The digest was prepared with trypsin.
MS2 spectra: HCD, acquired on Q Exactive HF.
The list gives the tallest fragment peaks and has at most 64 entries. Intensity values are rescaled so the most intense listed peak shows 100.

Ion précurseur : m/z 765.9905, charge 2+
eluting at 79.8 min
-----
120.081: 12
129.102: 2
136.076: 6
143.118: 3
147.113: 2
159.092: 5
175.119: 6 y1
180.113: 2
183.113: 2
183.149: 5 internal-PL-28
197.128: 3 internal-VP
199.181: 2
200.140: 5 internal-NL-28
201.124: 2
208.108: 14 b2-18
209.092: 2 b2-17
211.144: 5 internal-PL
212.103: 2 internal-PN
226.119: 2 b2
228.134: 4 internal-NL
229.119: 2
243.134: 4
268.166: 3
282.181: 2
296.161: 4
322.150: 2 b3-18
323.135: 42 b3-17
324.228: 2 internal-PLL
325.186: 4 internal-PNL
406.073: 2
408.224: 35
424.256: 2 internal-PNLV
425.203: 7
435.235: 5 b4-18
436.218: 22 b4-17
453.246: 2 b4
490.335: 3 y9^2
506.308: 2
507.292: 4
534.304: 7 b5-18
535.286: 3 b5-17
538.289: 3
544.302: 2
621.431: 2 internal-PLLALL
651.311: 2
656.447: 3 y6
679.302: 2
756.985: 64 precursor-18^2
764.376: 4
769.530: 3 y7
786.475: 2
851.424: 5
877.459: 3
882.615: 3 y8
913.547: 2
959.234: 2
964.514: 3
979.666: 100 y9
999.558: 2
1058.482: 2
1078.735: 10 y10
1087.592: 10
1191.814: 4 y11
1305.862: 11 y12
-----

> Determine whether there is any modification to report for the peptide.
The answer is no.

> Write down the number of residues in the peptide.
14 amino acid residues.

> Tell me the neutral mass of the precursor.
The value is 1529.966 Da, the product of (m/z − 1.00728) and 2.

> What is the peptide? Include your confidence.
QPNLVPLLALLLAR
Confidence: 99%

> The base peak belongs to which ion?
Ion: y9. m/z: 979.666. Corresponds to the last 9 residues (PLLALLLAR), charge 1+.

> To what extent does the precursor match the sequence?
Referenced to the computed m/z of 765.9901, the error is +0.5 ppm.